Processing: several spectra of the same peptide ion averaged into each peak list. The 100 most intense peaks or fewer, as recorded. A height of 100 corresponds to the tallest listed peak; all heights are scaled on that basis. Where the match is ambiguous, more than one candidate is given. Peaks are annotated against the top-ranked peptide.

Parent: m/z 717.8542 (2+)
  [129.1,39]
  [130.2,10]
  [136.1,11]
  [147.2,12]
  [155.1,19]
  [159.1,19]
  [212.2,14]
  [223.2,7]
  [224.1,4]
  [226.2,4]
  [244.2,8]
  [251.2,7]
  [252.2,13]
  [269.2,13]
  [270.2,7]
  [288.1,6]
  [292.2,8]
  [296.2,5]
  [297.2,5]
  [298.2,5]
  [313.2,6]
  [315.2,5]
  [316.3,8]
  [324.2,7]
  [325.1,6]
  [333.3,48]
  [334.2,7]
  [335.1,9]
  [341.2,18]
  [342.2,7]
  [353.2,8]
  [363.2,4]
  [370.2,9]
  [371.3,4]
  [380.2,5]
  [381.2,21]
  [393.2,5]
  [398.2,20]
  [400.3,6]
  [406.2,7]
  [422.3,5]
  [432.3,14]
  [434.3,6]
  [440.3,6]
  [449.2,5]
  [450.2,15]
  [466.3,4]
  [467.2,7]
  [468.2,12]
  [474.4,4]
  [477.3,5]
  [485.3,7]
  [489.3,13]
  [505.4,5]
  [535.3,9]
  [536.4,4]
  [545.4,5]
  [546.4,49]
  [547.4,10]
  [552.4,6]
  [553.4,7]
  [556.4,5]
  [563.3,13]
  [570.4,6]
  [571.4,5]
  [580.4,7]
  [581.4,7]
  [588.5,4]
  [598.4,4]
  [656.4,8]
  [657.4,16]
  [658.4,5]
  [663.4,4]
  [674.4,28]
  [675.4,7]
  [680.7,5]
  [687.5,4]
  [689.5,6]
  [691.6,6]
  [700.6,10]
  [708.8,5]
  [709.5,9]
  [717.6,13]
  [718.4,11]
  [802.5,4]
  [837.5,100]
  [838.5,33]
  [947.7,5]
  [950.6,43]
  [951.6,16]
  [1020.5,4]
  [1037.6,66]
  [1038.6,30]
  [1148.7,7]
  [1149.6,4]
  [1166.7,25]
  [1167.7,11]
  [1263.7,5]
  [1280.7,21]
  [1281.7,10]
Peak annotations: 147.2: y(1) +K; 333.3: y(2) +W; 432.3: y(3) +V; 489.3: y(4) +G; 546.4: y(5) +G; 674.4: y(6) +Q; 837.5: y(7) +Y; 950.6: y(8) +I; 1037.6: y(9) +S; 1166.7: y(10) +E; 1280.7: y(11) +N; 155.1: b(2) +GP; 269.2: b(3) +N; 398.2: b(4) +E; 485.3: b(5) +S; 598.4: b(6) +I; 129.1: y(1)-H2O; 315.2: y(2)-H2O; 316.3: y(2)-NH3; 656.4: y(6)-H2O; 657.4: y(6)-NH3; 1148.7: y(10)-H2O; 1263.7: y(11)-NH3; 251.2: b(3)-H2O; 252.2: b(3)-NH3; 380.2: b(4)-H2O; 381.2: b(4)-NH3; 467.2: b(5)-H2O; 468.2: b(5)-NH3; 580.4: b(6)-H2O; 370.2: a(4); 570.4: a(6); 136.1: Imm-Y; 159.1: Imm-W; 547.4: y(5) isotope; 658.4: y(6)-NH3 isotope; 675.4: y(6) isotope; 838.5: y(7) isotope; 951.6: y(8) isotope; 1038.6: y(9) isotope; 1167.7: y(10) isotope; 1281.7: y(11) isotope
Candidate: GPNESIYQGGVWK
Posterior probability: 99%
Calculated mass: 1433.6939 Da
Intensity explained: 68%
Backbone bonds with an ion: 11 of 12

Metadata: The sample comes from Zea mays. Tandem mass spectra were obtained by HCD. Low-resolution MS/MS; allow 0.5 m/z on fragment masses.